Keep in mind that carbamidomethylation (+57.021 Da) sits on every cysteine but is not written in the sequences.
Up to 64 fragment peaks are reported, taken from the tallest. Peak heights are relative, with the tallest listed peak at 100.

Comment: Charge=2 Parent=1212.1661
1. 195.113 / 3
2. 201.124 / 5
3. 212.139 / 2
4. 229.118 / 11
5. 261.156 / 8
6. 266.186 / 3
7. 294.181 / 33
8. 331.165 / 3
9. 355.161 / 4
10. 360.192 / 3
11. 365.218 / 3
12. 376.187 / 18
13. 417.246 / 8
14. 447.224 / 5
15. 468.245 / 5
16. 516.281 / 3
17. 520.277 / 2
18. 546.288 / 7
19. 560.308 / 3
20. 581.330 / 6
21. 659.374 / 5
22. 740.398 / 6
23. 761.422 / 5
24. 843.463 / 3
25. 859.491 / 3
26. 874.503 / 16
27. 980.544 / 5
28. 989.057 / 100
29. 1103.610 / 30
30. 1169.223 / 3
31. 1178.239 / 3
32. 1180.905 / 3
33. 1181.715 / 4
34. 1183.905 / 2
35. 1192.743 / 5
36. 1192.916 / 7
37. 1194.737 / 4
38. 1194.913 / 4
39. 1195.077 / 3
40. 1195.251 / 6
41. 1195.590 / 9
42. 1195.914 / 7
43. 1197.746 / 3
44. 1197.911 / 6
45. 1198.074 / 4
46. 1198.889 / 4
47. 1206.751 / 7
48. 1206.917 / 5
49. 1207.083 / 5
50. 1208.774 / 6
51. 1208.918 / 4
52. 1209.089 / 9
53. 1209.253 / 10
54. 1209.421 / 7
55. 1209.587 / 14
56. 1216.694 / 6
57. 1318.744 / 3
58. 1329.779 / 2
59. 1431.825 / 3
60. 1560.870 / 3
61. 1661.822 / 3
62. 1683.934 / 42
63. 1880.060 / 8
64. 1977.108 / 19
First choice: DIFAPPVPEQIIPFSLIEGVNK [almost certain, 99%]
Cleavages seen: 13 of 21; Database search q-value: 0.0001; Taxon: Synechocystis sp.; Measured neutral mass: 2422.318 Da; Residues the ladder does not order: D1-I2, P6-V7, P8-Q10, P13-F14, S15-L16, G19-V20, N21-K22
Marked peaks: 195.113 [internal-PP] | 201.124 [a_2] | 229.118 [b_2] | 261.156 [y_2] | 294.181 [internal-PPV] | 355.161 [internal-PEQ] | 365.218 [internal-APPV] | 376.187 [b_3] | 417.246 [y_4] | 447.224 [b_4] | 468.245 [internal-PEQI] | 520.277 [internal-PPVPE] | 546.288 [y_5] | 581.330 [internal-PEQII] | 659.374 [y_6] | 740.398 [b_7] | 859.491 [y_8] | 980.544 [y_18-NH3++] | 989.057 [y_18++] | 1103.610 [y_10] | 1216.694 [y_11] | 1329.779 [y_12] | 1683.934 [y_15] | 1880.060 [y_17] | 1977.108 [y_18]

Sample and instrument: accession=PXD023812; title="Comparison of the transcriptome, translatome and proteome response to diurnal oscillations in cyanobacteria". Biological source: Synechocystis sp. PCC 6803 substr. GT-I. Peptides were produced with trypsin as the protease. Instrument: Q Exactive HF, HCD.